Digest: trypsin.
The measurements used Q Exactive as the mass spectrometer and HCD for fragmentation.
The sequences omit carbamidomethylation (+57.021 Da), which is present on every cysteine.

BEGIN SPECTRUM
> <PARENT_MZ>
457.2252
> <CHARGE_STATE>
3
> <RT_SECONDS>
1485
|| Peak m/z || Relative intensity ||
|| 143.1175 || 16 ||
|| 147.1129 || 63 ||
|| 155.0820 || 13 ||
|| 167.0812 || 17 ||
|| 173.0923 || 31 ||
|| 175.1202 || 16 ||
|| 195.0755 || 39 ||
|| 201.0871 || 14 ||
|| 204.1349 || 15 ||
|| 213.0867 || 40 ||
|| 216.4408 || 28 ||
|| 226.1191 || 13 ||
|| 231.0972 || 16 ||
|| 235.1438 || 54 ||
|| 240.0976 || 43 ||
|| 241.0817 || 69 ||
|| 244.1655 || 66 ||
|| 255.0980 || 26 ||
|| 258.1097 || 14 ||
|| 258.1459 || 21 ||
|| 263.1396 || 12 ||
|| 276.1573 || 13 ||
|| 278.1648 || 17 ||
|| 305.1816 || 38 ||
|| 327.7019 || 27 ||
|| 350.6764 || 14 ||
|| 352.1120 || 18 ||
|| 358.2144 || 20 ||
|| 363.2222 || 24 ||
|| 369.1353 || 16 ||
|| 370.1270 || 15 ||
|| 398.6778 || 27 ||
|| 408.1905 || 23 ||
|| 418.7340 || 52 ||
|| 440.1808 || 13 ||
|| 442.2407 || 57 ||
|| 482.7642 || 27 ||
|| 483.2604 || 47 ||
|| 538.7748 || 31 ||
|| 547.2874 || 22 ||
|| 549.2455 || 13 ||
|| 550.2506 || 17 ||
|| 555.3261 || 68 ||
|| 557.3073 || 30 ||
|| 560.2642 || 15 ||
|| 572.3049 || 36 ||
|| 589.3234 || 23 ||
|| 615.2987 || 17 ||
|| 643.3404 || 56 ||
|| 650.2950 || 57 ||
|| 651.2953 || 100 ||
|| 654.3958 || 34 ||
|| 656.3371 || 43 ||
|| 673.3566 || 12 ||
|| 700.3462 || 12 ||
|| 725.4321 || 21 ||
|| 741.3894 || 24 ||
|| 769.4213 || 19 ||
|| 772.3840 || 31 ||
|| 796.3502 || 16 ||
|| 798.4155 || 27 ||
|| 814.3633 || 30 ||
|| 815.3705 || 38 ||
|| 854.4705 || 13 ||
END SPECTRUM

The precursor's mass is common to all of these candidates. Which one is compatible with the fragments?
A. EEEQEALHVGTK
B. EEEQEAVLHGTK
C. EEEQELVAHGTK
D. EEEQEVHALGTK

B, that is, EEEQEAVLHGTK. Count of matched b and y ions: 7 for A, 10 for B, 6 for C and 5 for D.

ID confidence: 99%
Fragment matches: y1 at 147.1129 | y3 at 305.1816 | y4 at 442.2407 | y5 at 555.3261 | y5(2+) at 278.1648 | y6 at 654.3958 | y6(2+) at 327.7019 | y7 at 725.4321 | y7(2+) at 363.2222 | y8 at 854.4705 | y8-H2O(2+) at 418.7340 | y9-H2O(2+) at 482.7642 | y9-NH3(2+) at 483.2604 | y10-H2O(2+) at 547.2874 | b2-H2O at 241.0817 | b3-H2O at 370.1270 | a2 at 231.0972